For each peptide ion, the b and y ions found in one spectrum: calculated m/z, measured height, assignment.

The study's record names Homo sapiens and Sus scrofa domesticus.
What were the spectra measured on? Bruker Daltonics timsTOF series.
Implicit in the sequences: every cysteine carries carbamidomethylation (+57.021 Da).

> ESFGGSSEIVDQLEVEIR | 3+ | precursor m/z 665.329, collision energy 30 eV
(417.246,63)[y3]  (443.753,22)[y7^2]  (516.314,53)[y4]  (565.225,85)[b6]  (645.357,100)[y5]  (652.257,54)[b7]
(758.441,56)[y6]  (781.300,70)[b8]  (886.499,69)[y7]  (894.384,41)[b9]  (993.452,65)[b10]  (1001.526,47)[y8]
(1100.595,67)[y9]  (1108.479,69)[b11]

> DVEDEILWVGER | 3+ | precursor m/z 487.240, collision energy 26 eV
(361.183,51)[y3]  (459.172,100)[b4]  (460.251,42)[y4]  (588.215,33)[b5]  (646.331,66)[y5]  (701.299,42)[b6]
(759.415,43)[y6]  (814.383,32)[b7]

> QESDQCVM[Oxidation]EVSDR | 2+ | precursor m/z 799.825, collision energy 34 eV
(345.140,94)[b3]  (377.178,78)[y3]  (460.167,43)[b4]  (476.246,74)[y4]  (588.226,65)[b5]  (605.289,84)[y5]
(748.257,71)[b6]  (752.324,100)[y6]  (851.393,76)[y7]  (994.360,34)[b8]  (1011.423,47)[y8]  (1139.482,59)[y9]
(1341.541,52)[y11]  (1424.530,59)[b12]

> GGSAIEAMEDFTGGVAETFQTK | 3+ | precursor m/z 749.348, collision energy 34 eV
(273.119,73)[b4]  (386.203,81)[b5]  (412.711,82)[y7^2]  (462.245,81)[y8^2]  (490.756,100)[y9^2]  (515.246,70)[b6]
(523.287,59)[y4]  (586.283,26)[b7]  (624.335,62)[y5]  (643.325,75)[y12^2]  (753.378,51)[y6]  (824.415,56)[y7]
(846.366,33)[b9]  (866.398,35)[y16^2]  (930.920,21)[y17^2]  (961.393,67)[b10]  (980.505,38)[y9]  (1037.526,45)[y10]
(1108.462,37)[b11]  (1323.552,66)[b14]

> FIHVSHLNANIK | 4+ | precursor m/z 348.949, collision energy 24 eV
(398.219,27)[b3]  (405.235,100)[y7^2]  (498.285,57)[y9^2]  (559.320,36)[y5]  (584.319,77)[b5]  (672.404,25)[y6]
(721.378,22)[b6]  (896.495,70)[y8]

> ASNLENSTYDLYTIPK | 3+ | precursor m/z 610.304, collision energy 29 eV
(244.166,43)[y2]  (357.250,69)[y3]  (386.203,67)[b4]  (458.297,47)[y4]  (506.771,17)[y8^2]  (515.246,25)[b5]
(621.361,33)[y5]  (716.321,100)[b7]  (734.445,21)[y6]  (778.896,71)[y13^2]  (817.369,64)[b8]  (849.472,99)[y7]
(1012.535,67)[y8]  (1095.459,39)[b10]  (1200.615,28)[y10]

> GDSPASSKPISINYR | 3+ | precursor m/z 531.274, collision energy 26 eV
(431.743,58)[y7^2]  (452.225,39)[y3]  (539.306,50)[y9^2]  (565.309,42)[y4]  (582.822,68)[y10^2]  (618.341,44)[y11^2]
(652.341,100)[y5]  (666.867,43)[y12^2]  (710.383,77)[y13^2]  (730.337,30)[b8]  (862.478,42)[y7]  (1077.605,15)[y9]

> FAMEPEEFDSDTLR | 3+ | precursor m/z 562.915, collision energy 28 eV
(288.203,100)[y2]  (350.153,65)[b3]  (389.251,45)[y3]  (427.206,31)[y7^2]  (479.196,47)[b4]  (504.278,65)[y4]
(576.249,51)[b5]  (591.310,93)[y5]  (604.775,75)[y10^2]  (705.291,74)[b6]  (706.337,100)[y6]  (834.334,17)[b7]
(853.405,50)[y7]  (1208.543,45)[y10]

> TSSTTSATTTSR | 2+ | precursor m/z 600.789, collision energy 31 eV
(363.199,59)[y3]  (464.246,100)[y4]  (565.294,66)[y5]  (636.331,49)[y6]  (723.363,90)[y7]  (824.411,90)[y8]
(925.458,53)[y9]  (1012.491,59)[y10]

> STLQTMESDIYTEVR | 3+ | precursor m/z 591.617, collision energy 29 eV
(252.642,73)[y4^2]  (274.187,28)[y2]  (334.174,56)[y5^2]  (403.230,28)[y3]  (430.230,46)[b4]  (504.278,63)[y4]
(531.277,5)[b5]  (662.318,38)[b6]  (667.341,100)[y5]  (736.340,41)[y12^2]  (780.425,20)[y6]  (791.360,26)[b7]
(895.452,22)[y7]  (982.484,21)[y8]  (993.419,49)[b9]  (1111.527,22)[y9]

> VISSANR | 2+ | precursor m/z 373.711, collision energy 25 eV
(213.160,17)[b2]  (360.199,20)[y3]  (447.231,27)[y4]  (534.263,100)[y5]  (647.347,33)[y6]